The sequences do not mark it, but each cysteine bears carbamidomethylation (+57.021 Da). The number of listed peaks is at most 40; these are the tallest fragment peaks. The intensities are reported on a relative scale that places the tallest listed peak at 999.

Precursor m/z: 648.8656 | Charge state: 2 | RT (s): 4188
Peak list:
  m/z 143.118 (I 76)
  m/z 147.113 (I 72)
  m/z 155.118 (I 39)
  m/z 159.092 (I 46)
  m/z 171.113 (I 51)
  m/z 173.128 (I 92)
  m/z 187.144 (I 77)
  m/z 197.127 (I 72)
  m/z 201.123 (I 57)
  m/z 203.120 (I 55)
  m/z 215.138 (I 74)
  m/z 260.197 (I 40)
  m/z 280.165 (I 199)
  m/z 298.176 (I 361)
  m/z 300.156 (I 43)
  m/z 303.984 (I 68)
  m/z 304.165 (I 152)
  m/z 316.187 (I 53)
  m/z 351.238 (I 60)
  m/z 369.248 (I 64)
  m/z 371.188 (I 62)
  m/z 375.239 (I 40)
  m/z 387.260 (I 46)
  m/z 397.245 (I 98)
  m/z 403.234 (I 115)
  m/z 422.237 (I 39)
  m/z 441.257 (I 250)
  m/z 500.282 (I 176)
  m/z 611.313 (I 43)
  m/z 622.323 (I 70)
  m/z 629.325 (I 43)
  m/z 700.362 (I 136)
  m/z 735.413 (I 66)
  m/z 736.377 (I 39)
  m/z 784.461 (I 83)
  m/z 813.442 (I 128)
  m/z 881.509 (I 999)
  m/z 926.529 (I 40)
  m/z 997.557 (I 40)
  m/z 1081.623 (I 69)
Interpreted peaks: 500.282 -> y4, 700.362 -> y6, 813.442 -> y7, 403.234 -> y3, 143.118 -> a2, 147.113 -> y1, 369.248 -> internal-ALLA, 371.188 -> b4, 171.113 -> b2, 300.156 -> b3, 611.313 -> y5-H2O, 629.325 -> y5, 997.557 -> y9, 926.529 -> y8
Ranking:
- GLEALLAEPQQK - 90%
PTMs: none
Formula: C57H97N15O19
Error: +6.3 ppm
Matched intensity: 25%
Source protein: Nucleolar protein 11 (NOL11, Q3MHH2)
Protein positions: 131-142
Taxon: Bos taurus
Observed mass: 1295.717 Da
Residues the ladder does not order: G1-L2

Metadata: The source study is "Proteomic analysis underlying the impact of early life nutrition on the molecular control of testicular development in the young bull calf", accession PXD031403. The biological source of the sample is Bos taurus. Sample details: material: testes parenchyma. Proteins were proteolysed with trypsin. Data were collected with HCD fragmentation on Q Exactive.